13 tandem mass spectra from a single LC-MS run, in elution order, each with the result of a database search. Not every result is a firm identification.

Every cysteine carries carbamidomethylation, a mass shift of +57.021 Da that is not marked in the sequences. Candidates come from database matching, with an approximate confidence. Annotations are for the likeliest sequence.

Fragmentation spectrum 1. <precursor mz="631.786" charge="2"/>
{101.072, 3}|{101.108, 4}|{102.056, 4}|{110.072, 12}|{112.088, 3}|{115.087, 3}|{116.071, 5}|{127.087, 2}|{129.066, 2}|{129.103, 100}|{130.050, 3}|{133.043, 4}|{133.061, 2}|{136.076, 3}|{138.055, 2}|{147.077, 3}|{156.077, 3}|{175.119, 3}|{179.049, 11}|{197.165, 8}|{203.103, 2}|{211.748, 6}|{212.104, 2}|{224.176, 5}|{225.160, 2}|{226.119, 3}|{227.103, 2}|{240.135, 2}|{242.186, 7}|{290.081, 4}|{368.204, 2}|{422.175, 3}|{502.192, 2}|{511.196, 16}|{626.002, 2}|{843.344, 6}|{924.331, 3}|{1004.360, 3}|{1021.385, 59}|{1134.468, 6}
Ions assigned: y1 = 179.049, y7 = 924.331, y8 = 1021.385, y8^2 = 511.196, y9 = 1134.468, b2 = 242.186, y2-H2O = 290.081, y8-NH3 = 1004.360, y8-H2O^2 = 502.192, b2-H2O = 224.176, b2-NH3 = 225.160, a1 = 101.108, internal PNR = 368.204, imm E = 102.056, imm R-NH3 = 112.088, imm C(cam) = 133.043
Candidates, best first:
* KLPNREGCEC (90%)
Mods: only the fixed ones
Chemical formula: C49H83N17O18S2
Calculated mass: 1261.5543 Da
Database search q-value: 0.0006
Protein: VWFA domain-containing protein (BOX15_Mlig022224g1, A0A267GJ37)
Neutral mass: 1261.557 Da

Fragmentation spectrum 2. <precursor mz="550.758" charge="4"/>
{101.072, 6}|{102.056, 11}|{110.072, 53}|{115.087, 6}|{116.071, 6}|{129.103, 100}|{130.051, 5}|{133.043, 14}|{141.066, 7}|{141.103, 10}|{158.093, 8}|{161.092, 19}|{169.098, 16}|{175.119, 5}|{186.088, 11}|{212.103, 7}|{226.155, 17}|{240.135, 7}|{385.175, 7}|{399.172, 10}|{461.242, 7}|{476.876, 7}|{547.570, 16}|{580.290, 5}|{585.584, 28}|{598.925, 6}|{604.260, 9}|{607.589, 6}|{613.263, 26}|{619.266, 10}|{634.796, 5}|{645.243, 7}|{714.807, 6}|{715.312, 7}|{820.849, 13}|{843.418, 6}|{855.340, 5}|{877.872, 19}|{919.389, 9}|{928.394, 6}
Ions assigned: y6 = 645.243, b9^2 = 580.290, y8-H2O = 855.340, b2-H2O = 240.135, imm E = 102.056, imm H = 110.072, imm C(cam) = 133.043
Candidates, best first:
* KEIRCSCPKPAVETGHCNG (60%)
Neutral mass: 2199.003 Da

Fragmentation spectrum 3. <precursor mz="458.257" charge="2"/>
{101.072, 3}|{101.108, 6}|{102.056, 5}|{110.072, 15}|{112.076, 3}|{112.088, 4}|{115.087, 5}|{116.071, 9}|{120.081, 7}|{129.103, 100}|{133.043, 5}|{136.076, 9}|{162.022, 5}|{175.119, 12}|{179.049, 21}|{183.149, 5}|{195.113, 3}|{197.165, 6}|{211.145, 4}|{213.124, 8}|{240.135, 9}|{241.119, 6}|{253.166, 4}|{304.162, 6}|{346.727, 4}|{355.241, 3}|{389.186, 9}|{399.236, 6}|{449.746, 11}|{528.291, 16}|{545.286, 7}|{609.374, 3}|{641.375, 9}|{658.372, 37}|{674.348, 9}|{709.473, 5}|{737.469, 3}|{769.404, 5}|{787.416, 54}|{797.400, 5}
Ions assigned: y1 = 179.049, y3 = 389.186, y4 = 545.286, y5 = 658.372, y6 = 787.416, b6 = 737.469, y6-H2O = 769.404, b2-H2O = 240.135, b2-NH3 = 241.119, a1 = 101.108, a6 = 709.473, precursor-NH3^2 = 449.746, internal EIR = 399.236, imm E = 102.056, imm R-NH3 = 112.088, imm C(cam) = 133.043
Candidates, best first:
* KEIRPIC (99%)
Mods: only the fixed ones
Chemical formula: C39H70N12O11S
Calculated mass: 914.5008 Da
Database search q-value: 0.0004
Neutral mass: 914.499 Da

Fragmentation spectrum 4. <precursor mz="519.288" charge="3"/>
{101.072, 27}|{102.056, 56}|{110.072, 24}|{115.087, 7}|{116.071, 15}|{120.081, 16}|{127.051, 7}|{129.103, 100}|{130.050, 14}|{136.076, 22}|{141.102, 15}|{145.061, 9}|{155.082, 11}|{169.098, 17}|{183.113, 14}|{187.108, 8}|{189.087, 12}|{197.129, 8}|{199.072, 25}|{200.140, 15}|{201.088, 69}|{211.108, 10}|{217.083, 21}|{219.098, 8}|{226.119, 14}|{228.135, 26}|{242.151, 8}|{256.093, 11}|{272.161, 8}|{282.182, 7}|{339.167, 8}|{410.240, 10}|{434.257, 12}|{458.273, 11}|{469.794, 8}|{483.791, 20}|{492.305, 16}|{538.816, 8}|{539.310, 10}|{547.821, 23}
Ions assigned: y2 = 219.098, b4 = 458.273, b8^2 = 434.257, b9^2 = 483.791, b10^2 = 547.821, y2-H2O = 201.088, b2-NH3 = 226.119, b10-H2O^2 = 538.816, b10-NH3^2 = 539.310, internal PAI = 282.182, internal PAIQ = 410.240, imm Q = 101.072, imm E = 102.056
Candidates, best first:
* KNSKPAIQVQVGSEA (90%)
Mods: none
Chemical formula: C66H114N20O23
Calculated mass: 1554.8366 Da
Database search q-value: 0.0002
Neutral mass: 1554.842 Da

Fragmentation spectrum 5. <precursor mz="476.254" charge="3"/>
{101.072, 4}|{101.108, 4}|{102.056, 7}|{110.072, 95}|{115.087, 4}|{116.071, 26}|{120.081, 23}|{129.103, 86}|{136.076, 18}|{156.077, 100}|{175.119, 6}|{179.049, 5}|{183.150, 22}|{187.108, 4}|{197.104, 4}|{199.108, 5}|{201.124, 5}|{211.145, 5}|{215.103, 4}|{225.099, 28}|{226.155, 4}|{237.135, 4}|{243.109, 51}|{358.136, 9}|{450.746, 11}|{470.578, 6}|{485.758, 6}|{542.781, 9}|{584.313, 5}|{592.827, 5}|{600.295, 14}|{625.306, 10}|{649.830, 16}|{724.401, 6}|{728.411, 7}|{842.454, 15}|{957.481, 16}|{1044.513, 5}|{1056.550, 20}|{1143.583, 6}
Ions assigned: y1 = 156.077, y2 = 243.109, y3 = 358.136, y8^2 = 485.758, y9^2 = 542.781, y10^2 = 600.295, y11^2 = 649.830, b10^2 = 592.827, y2-H2O = 225.099, b2-NH3 = 211.145, b10-NH3^2 = 584.313, a1 = 101.108, precursor-NH3^3 = 470.578, internal VD-CO = 187.108, internal VD = 215.103, internal PRLFVD = 728.411, imm H = 110.072, imm F = 120.081
Candidates, best first:
* KVDNPRLFVDSH (99%)
Mods: none
Chemical formula: C63H99N19O19
Calculated mass: 1425.7365 Da
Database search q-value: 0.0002
Neutral mass: 1425.740 Da

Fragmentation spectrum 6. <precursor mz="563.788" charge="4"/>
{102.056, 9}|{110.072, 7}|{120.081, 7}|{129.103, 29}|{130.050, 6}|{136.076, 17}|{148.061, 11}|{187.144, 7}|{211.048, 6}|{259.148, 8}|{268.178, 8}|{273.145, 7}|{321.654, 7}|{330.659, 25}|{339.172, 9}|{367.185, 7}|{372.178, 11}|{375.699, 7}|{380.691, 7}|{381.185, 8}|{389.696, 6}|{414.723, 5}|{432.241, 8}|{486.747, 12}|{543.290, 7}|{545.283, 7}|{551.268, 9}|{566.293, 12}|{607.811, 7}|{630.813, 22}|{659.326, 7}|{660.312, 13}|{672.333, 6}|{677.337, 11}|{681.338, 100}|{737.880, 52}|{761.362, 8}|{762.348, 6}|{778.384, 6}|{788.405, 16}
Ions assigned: y1 = 148.061, y9^2 = 566.293, y10^2 = 630.813, y11^2 = 681.338, y12^2 = 737.880, y13^2 = 788.405, b5 = 677.337, b5^2 = 339.172, b6 = 778.384, b6^2 = 389.696, y1-H2O = 130.050, y3-H2O = 372.178, y11-H2O^2 = 672.333, b2-NH3 = 268.178, b4-NH3 = 545.283, b4-NH3^2 = 273.145, b5-H2O = 659.326, b5-NH3 = 660.312, b5-NH3^2 = 330.659, b6-NH3 = 761.362, b6-H2O^2 = 380.691, b6-NH3^2 = 381.185, imm E = 102.056, imm Y = 136.076
Candidates, best first:
* KRYNDTLTENSRLRDEIE (90%)
Mods: none
Chemical formula: C93H154N30O35
Calculated mass: 2251.1193 Da
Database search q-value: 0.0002
Neutral mass: 2251.123 Da

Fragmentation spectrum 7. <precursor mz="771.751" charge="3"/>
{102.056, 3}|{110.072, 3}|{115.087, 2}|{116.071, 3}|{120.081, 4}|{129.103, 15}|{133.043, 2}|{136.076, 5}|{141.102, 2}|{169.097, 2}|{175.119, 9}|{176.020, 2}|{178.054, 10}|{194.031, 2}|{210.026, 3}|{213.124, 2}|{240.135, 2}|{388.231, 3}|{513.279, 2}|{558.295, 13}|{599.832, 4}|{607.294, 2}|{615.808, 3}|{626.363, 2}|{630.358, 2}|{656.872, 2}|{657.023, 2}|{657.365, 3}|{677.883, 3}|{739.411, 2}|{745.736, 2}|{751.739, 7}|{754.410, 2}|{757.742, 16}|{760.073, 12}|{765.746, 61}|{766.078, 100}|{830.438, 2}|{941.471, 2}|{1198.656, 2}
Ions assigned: y1 = 175.119, y3 = 388.231, y5 = 630.358, y7 = 830.438, y9^2 = 558.295, y10^2 = 615.808, y16^3 = 657.023, b10 = 1198.656, b10^2 = 599.832, b11^2 = 677.883, y8-H2O = 941.471, y10-NH3^2 = 607.294, precursor-H2O^3 = 765.746, precursor-NH3^3 = 766.078, imm E = 102.056
Candidates, best first:
* KSELEARLRDREAELENVR (90%)
Mods: none
Chemical formula: C95H165N33O34
Calculated mass: 2312.2197 Da
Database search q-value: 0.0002
Neutral mass: 2312.231 Da

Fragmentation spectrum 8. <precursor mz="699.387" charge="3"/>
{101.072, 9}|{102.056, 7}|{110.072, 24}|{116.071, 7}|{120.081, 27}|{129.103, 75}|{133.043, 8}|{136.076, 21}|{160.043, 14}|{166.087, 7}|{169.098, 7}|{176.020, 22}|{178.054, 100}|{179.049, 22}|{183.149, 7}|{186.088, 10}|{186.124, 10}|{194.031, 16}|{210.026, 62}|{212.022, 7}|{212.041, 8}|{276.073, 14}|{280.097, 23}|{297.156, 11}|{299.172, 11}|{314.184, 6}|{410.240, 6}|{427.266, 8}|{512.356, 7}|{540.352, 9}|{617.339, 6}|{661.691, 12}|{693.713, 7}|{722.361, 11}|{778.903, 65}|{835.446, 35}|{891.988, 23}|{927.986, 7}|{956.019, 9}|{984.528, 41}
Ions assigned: y6 = 617.339, y14^2 = 778.903, y15^2 = 835.446, y16^2 = 891.988, y17^2 = 956.019, y18^2 = 984.528, b2 = 186.124, b3 = 314.184, b4 = 427.266, b5 = 540.352, b2-NH3 = 169.098, b3-NH3 = 297.156, b4-NH3 = 410.240, a5 = 512.356, precursor-NH3^3 = 693.713, internal GQL = 299.172, imm Q = 101.072, imm E = 102.056, imm C(cam) = 133.043
Candidates, best first:
* KGQLLPERLVNACSGNARL (90%)
Mods: only the fixed ones
Chemical formula: C88H154N30O27S
Calculated mass: 2095.1320 Da
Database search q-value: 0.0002
Neutral mass: 2095.139 Da

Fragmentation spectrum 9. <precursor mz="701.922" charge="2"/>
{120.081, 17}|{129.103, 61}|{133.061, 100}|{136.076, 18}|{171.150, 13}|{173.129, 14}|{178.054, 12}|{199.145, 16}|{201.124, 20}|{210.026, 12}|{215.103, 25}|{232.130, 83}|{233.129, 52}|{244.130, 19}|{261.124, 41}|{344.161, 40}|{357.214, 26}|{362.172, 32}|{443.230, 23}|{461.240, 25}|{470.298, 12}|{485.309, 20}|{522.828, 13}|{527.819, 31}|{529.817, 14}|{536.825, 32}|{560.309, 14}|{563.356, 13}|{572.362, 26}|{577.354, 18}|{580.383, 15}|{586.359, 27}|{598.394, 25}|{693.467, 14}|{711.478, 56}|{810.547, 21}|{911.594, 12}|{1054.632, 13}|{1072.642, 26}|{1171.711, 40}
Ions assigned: y1 = 133.061, y2 = 232.130, b2 = 244.130, b3 = 357.214, b4 = 485.309, b5 = 598.394, b6 = 711.478, b9 = 1072.642, b9^2 = 536.825, b10 = 1171.711, b10^2 = 586.359, y2-NH3 = 215.103, b5-H2O = 580.383, b6-H2O = 693.467, b9-H2O = 1054.632, b9-H2O^2 = 527.819, b10-H2O^2 = 577.354, internal VV-CO = 171.150, internal TV-CO = 173.129, internal VV = 199.145, internal TV = 201.124, internal PY-CO = 233.129, internal PY = 261.124, internal PYT-H2O = 344.161, internal PYT = 362.172, internal PYTV = 461.240, internal DIKL = 470.298, internal PYTVV = 560.309, imm Y = 136.076
Candidates, best first:
* KDIKLLPYTVVN (99%)
Mods: none
Chemical formula: C66H111N15O18
Calculated mass: 1401.8232 Da
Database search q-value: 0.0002
Neutral mass: 1401.829 Da

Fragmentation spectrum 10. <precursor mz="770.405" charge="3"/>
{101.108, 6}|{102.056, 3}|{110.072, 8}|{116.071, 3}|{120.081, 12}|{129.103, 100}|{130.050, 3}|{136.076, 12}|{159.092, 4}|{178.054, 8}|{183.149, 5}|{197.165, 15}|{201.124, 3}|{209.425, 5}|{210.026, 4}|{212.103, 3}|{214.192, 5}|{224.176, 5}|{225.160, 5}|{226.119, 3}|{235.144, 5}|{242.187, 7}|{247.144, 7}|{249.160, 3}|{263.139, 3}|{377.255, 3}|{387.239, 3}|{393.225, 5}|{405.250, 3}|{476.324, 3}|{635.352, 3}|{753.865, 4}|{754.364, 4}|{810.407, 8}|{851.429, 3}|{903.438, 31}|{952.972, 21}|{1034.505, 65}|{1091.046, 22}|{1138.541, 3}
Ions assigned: y3 = 393.225, y5 = 635.352, y7 = 851.429, y10 = 1138.541, y13^2 = 753.865, y14^2 = 810.407, y16^2 = 903.438, y17^2 = 952.972, y18^2 = 1034.505, y19^2 = 1091.046, b2 = 242.187, b3 = 405.250, b2-H2O = 224.176, b2-NH3 = 225.160, b3-H2O = 387.239, a1 = 101.108, a2 = 214.192, a3 = 377.255, internal YV-CO = 235.144, internal YV = 263.139, imm E = 102.056, imm F = 120.081, imm Y = 136.076, y13^2 isotope = 754.364
Candidates, best first:
* KIYVGELPRDASESELERAF (90%)
Mods: none
Chemical formula: C102H161N27O34
Calculated mass: 2308.1699 Da
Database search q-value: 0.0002
Neutral mass: 2308.193 Da

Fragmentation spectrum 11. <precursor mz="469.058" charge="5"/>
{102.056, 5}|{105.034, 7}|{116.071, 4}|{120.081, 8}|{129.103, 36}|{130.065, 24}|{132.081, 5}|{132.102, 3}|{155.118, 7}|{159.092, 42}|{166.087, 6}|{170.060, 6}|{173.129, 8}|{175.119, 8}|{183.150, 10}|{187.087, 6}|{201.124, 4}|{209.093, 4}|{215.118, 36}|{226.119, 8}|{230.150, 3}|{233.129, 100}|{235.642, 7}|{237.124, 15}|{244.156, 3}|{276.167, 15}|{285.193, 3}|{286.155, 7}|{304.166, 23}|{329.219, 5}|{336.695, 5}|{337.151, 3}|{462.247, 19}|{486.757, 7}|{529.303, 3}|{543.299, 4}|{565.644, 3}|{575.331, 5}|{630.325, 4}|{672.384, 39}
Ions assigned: y1 = 175.119, y2 = 276.167, y3 = 462.247, y4 = 575.331, y5 = 672.384, y5^2 = 336.695, b2 = 230.150, b3 = 329.219, b5 = 630.325, b7^2 = 486.757, b8^2 = 543.299, imm E = 102.056, imm W = 159.092
Candidates, best first:
* KTVWDWRLVNENKPIWTR (99%)
Mods: none
Chemical formula: C109H165N31O27
Calculated mass: 2340.2491 Da
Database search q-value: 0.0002
Neutral mass: 2340.254 Da

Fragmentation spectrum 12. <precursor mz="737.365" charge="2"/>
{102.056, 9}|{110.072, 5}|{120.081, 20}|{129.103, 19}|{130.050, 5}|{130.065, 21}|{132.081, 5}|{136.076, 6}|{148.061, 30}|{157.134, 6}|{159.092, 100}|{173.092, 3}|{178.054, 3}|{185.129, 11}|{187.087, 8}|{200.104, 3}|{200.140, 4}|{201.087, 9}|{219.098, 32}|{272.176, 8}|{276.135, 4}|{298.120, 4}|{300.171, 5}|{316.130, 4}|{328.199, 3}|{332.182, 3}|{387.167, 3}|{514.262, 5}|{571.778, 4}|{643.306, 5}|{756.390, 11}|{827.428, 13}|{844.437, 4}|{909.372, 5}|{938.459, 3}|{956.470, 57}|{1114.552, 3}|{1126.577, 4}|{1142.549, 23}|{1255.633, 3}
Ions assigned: y1 = 148.061, y2 = 219.098, y3 = 332.182, b2 = 200.140, b3 = 328.199, b5 = 514.262, b6 = 643.306, b7 = 756.390, b8 = 827.428, b9 = 956.470, b10 = 1142.549, b10^2 = 571.778, b11 = 1255.633, y1-H2O = 130.050, y2-H2O = 201.087, b9-H2O = 938.459, a10 = 1114.552, internal LA-CO = 157.134, internal LA = 185.129, internal AQ = 200.104, internal WL-CO = 272.176, internal EW-H2O = 298.120, internal WL = 300.171, internal EW = 316.130, internal AEW = 387.167, imm E = 102.056, imm W = 159.092
Candidates, best first:
* KAQADELAEWLAE (99%)
Mods: none
Chemical formula: C65H100N16O23
Calculated mass: 1472.7147 Da
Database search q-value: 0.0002
Neutral mass: 1472.715 Da

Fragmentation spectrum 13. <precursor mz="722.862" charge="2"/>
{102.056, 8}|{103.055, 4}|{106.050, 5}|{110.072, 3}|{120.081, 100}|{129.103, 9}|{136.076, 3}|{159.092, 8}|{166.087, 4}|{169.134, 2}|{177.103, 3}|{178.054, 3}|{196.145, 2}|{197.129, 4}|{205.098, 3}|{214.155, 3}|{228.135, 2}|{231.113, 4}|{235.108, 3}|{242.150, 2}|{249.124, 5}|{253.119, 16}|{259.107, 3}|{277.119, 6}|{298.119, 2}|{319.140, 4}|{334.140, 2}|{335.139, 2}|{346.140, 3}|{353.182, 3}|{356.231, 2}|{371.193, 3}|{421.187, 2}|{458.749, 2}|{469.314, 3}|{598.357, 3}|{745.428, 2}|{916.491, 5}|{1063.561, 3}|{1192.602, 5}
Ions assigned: y1 = 106.050, y2 = 253.119, b3 = 356.231, b4 = 469.314, b5 = 598.357, b6 = 745.428, b8 = 916.491, b8^2 = 458.749, b9 = 1063.561, b10 = 1192.602, y2-H2O = 235.108, internal GF-CO = 177.103, internal GF = 205.098, internal NL = 228.135, internal EF-CO = 249.124, internal EF-H2O = 259.107, internal EF = 277.119, internal FNG = 319.140, internal GFE = 334.140, imm E = 102.056, imm F = 120.081
Candidates, best first:
* KNLLEFNGFEFS (99%)
Mods: none
Chemical formula: C68H97N15O20
Calculated mass: 1443.7034 Da
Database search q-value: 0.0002
Neutral mass: 1443.709 Da

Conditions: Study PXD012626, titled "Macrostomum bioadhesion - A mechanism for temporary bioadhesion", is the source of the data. Organism of origin: Macrostomum lignano. The study identifies the proteins behind temporary adhesion in the flatworm Macrostomum lignano. Adhesive footprints from intact and tail-amputated worms, deglycosylated tail tissue, and lectin PNA pull-downs with blocked-lectin controls were analysed by LC-MS/MS after digestion with different proteases. Sample details: strain: DV1; material: tail tissue; extract: deglycosylated. The sample was digested using Lys-N. Data were collected with HCD fragmentation on Q Exactive.